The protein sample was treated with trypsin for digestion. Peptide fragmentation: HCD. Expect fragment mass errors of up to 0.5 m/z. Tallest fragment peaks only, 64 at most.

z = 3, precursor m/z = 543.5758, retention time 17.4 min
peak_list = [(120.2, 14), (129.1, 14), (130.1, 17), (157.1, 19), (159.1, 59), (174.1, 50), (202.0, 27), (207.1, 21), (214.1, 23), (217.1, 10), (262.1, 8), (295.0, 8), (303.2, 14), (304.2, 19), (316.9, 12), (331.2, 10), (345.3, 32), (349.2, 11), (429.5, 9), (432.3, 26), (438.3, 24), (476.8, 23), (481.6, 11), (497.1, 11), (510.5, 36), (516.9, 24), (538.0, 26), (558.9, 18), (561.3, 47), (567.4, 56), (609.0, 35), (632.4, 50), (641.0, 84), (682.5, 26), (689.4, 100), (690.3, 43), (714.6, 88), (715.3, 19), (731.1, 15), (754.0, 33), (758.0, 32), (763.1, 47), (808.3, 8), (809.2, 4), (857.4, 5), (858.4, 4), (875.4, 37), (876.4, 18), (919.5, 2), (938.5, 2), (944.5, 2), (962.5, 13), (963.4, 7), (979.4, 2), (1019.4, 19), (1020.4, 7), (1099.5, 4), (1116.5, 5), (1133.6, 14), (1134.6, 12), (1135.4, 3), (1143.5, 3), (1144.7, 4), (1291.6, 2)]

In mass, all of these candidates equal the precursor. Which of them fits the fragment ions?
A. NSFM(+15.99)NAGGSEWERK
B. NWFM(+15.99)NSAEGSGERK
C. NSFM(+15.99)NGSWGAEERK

Option C.

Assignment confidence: 99%
Peak assignments:
y2 303.2
y3 432.3
y4 561.3
y5 632.4
y5 2+ 316.9
y6 689.4
y6 2+ 345.3
y7 875.4
y7 2+ 438.3
y8 962.5
y8 2+ 481.6
y9 1019.4
y9 2+ 510.5
y10 1133.6
y10 2+ 567.4
y11 2+ 641.0
y12 2+ 714.6
y12 3+ 476.8
y13 2+ 758.0
b2 202.0
b3 349.2
y1-H2O 129.1
y1-NH3 130.1
y7-H2O 857.4
y7-H2O 2+ 429.5
y8-H2O 944.5
y10-NH3 1116.5
b3-H2O 331.2
b9-H2O 979.4
a2 174.1
immonium F 120.2
immonium W 159.1
y6 M+1 690.3
y7 M+1 876.4
y8 M+1 963.4
y9 M+1 1020.4
y10 M+1 1134.6